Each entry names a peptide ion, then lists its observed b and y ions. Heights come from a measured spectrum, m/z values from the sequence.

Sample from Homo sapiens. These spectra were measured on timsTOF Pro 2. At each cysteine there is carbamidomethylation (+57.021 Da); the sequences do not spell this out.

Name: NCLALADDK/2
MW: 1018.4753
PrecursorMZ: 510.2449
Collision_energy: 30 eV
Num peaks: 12
262.1397 20 y2
275.0808 23 b2
377.1667 31 y3
388.1649 5 b3
448.2038 14 y4
459.2020 10 b4
561.2878 28 y5
632.3250 100 y6
643.3232 19 b6
745.4091 16 y7
758.3502 12 b7
905.4397 6 y8

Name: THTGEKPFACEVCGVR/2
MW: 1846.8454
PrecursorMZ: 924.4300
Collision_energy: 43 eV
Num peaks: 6
491.2395 92 y4
526.2256 81 b5
590.3079 100 y5
654.3206 74 b6
879.3812 49 y7
1194.5394 80 y10

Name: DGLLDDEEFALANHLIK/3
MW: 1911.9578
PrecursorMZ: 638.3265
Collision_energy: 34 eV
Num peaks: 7
286.1397 100 b3
373.2809 45 y3
510.3398 89 y4
624.3828 83 y5
695.4199 92 y6
808.5040 90 y7
1026.6095 73 y9

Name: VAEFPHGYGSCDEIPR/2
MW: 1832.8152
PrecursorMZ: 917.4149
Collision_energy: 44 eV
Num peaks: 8
385.2558 71 y3
514.2984 100 y4
544.2766 73 b5
681.3355 100 b6
738.3569 97 b7
1153.4943 77 y10
1387.6060 45 y12
1562.6581 11 b14

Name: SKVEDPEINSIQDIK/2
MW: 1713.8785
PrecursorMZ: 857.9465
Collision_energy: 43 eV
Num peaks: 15
315.2027 57 b3
375.2238 13 y3
444.2453 69 b4
503.2824 61 y4
559.2722 100 b5
616.3665 70 y5
656.3250 26 b6
703.3985 37 y6
785.3676 27 b7
817.4414 43 y7
898.4517 27 b8
930.5255 36 y8
1156.6208 32 y10
1271.6478 25 y11
1499.7588 12 y13

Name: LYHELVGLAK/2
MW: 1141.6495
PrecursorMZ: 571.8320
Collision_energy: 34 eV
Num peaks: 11
331.2340 44 y3
388.2554 58 y4
414.2136 100 b3
487.3239 41 y5
543.2562 64 b4
600.4079 51 y6
656.3402 42 b5
729.4505 99 y7
812.4301 66 b7
866.5094 45 y8
925.5142 59 b8

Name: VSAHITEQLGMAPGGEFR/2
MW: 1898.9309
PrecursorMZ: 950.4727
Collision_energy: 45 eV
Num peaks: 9
395.2037 100 b4
609.3355 45 b6
662.3256 47 y6
733.3628 34 y7
866.4366 62 b8
921.4247 90 y9
1034.5088 49 y10
1162.5674 78 y11
1505.7417 26 y14

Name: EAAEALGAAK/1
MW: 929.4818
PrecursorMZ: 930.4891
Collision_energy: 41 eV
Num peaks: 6
346.2085 67 y4
459.2926 91 y5
530.3297 100 y6
642.3093 54 b7
713.3464 59 b8
784.3835 39 b9